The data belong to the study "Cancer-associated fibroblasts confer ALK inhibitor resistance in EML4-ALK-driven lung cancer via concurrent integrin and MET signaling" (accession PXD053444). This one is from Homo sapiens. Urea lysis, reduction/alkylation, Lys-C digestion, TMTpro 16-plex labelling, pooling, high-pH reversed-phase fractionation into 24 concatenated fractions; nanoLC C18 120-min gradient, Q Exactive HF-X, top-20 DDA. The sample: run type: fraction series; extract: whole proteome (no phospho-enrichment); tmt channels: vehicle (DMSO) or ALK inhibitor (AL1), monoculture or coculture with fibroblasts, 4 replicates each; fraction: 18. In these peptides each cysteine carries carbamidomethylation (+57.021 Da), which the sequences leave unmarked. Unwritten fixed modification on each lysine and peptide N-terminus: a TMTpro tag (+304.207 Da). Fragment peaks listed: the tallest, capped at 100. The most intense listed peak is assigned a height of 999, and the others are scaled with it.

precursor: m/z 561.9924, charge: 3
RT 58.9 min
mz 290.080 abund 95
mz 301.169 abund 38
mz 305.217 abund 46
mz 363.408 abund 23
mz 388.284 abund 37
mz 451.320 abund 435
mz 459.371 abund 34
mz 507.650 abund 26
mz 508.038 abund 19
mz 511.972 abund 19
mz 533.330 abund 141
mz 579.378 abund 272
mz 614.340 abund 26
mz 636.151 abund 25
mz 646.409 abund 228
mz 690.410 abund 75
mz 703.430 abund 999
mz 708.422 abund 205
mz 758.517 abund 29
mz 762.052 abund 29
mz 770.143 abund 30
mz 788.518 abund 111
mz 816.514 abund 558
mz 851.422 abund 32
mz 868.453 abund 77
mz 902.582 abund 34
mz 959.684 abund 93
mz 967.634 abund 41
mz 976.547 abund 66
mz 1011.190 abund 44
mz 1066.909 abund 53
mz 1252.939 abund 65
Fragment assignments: 451.320 = y1 | 579.378 = y2 | 708.422 = y3 | 868.453 = y4 | 533.330 = b2 | 646.409 = b3 | 703.430 = b4 | 816.514 = b5 | 976.547 = b6 | 690.410 = y3-H2O | 851.422 = y4-NH3 | 788.518 = a5 | 290.080 = CE internal | 305.217 = cleaved tag
Sequence: DLLGLCEQK - secure
Elemental formula: C61[13C]14H128N14[15N]4O22S
Mass error: +1.9 ppm
Bonds covered: 7 of 8
From protein: Exportin-1 (XPO1, O14980)
Residues: 523-531
Protein's organism: Homo sapiens
Precursor neutral mass: 1682.955 Da